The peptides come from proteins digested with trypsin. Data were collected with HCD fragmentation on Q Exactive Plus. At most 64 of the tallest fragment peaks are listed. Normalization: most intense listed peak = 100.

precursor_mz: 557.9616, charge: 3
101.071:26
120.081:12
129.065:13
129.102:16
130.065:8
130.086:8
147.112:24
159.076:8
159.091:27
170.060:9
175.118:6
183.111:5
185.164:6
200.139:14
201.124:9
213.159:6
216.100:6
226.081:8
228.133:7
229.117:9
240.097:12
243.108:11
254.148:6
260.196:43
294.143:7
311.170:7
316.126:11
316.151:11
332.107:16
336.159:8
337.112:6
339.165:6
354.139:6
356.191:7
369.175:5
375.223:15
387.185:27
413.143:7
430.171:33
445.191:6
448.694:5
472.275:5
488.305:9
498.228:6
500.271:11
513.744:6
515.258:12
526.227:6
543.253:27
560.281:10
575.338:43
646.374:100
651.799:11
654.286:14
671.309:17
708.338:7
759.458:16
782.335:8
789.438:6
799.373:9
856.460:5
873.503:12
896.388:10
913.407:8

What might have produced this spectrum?
WENLQQNIASLDIK
Reliability: very strong, 99%

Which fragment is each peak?
y1 147.11
y2 260.20
y3 375.22
y4 488.31
y5 575.34
y6 646.37
y7 759.46
y8 873.50
b2 316.13
b3 430.17
b4 543.25
b5 671.31
b6 799.37
b7 913.41
y1-H2O 129.10
y1-NH3 130.09
b3-NH3 413.14
b4-NH3 526.23
b5-NH3 654.29
b6-NH3 782.34
b7-NH3 896.39
a4 515.26
int(AS) 159.08
int(SL-H2O) 183.11
int(NL-CO) 200.14
int(SL) 201.12
int(NL) 228.13
int(LD) 229.12
int(QN) 243.11
int(SLD) 316.15
int(NLQ) 356.19
int(ASLD) 387.19
Imm-Q 101.07
Imm-W 159.09

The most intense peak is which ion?
The annotation at m/z 646.374 is y6, which stands for the last 6 residues (ASLDIK), charge 1+.

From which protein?
NADP-dependent oxidoreductase domain-containing protein (AXG93_2789s1170, A0A176W814), residues 279 to 292.

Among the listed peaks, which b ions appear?
b2, b3, b4, b5, b6 and b7.